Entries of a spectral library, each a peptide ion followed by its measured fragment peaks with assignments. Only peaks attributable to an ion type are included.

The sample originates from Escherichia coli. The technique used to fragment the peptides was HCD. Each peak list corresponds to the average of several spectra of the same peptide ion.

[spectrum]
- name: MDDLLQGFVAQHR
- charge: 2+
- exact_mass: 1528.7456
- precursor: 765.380
110.072|96 (immonium H) / 120.081|230 (immonium F) / 158.092|22 (y1-NH3+) / 171.113|56 (internal VA) / 175.119|303 (y1+) / 186.087|35 (internal QG) / 199.180|64 (internal LL-CO) / 201.123|145 (internal DL-CO) / 219.079|32 (a2+) / 227.175|51 (internal LL) /
229.118|148 (internal DL) / 242.150|69 (internal LQ) / 247.075|115 (b2+) / 295.149|38 (y2-NH3+) / 312.178|136 (y2+) / 342.203|51 (internal DLL) / 344.145|204 (internal DDL) / 362.101|999 (b3+) / 440.237|107 (y3+) / 447.190|271 (a4+) /
457.230|99 (internal DDLL) / 463.237|45 (y8-NH3++) / 475.186|280 (b4+) / 494.246|30 (y4-NH3+) / 511.273|268 (y4+) / 528.291|34 (y9++) / 560.275|88 (a5+) / 588.269|76 (b5+) / 610.342|196 (y5+) / 757.411|157 (y6+) /
797.406|50 (y7-NH3+) / 814.432|862 (y7+) / 925.463|181 (y8-NH3+) / 942.490|755 (y8+) / 1038.546|40 (y9-NH3+) / 1055.574|317 (y9+)
Conf.: 99%

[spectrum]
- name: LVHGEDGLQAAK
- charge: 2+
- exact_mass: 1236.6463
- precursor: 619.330
101.071|89 (immonium Q) / 110.072|701 (immonium H) / 129.102|314 (y1-H2O+) / 130.087|153 (y1-NH3+) / 147.113|257 (y1+) / 167.093|26 (internal HG-CO) / 185.165|195 (a2+) / 195.088|120 (internal HG) / 200.103|22 (internal QA) / 200.139|39 (y2-H2O+) /
209.140|22 (internal VH-CO) / 213.160|31 (b2+) / 218.150|172 (y2+) / 237.135|68 (internal VH) / 289.187|137 (y3+) / 306.120|28 (internal HGE-H2O) / 324.130|39 (internal HGE) / 332.208|91 (b3-H2O+) / 350.219|218 (b3+) / 399.235|22 (y4-H2O+) /
400.220|37 (y4-NH3+) / 417.246|50 (y4+) / 439.158|66 (internal HGED) / 475.237|69 (b9++) / 504.250|48 (y10-H2O++) / 513.255|999 (y10++) / 562.789|71 (y11++) / 587.352|106 (y6+) / 651.310|24 (b6+) / 702.375|102 (y7+) /
708.331|69 (b7+) / 793.420|28 (a8+) / 821.416|77 (b8+) / 831.422|69 (y8+) / 888.443|463 (y9+) / 949.474|53 (b9+) / 1020.514|38 (b10+) / 1025.502|144 (y10+)
Conf.: 99%

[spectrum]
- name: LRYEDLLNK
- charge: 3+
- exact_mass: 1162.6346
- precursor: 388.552
84.045|60 (immonium E-H2O) / 84.081|140 (immonium K-NH3) / 86.097|999 (immonium L/I) / 87.056|50 (immonium N) / 102.055|47 (immonium E) / 129.102|227 (y1-H2O+) / 130.086|105 (y1-NH3+) / 136.076|125 (immonium Y) / 147.113|189 (y1+) / 199.180|142 (internal LL-CO) /
201.123|46 (internal DL-CO) / 227.175|45 (internal LL) / 228.134|21 (internal LN) / 229.118|20 (internal DL) / 244.129|52 (y2-NH3+) / 244.165|27 (y4++) / 253.166|108 (b2-NH3+) / 261.156|144 (y2+) / 270.192|77 (b2+) / 374.240|124 (y3+) /
433.256|41 (b3+) / 487.323|27 (y4+) / 562.298|35 (b4+) / 602.351|22 (y5+) / 659.313|27 (b5-H2O+) / 677.325|191 (b5+) / 790.410|24 (b6+)
Conf.: 99%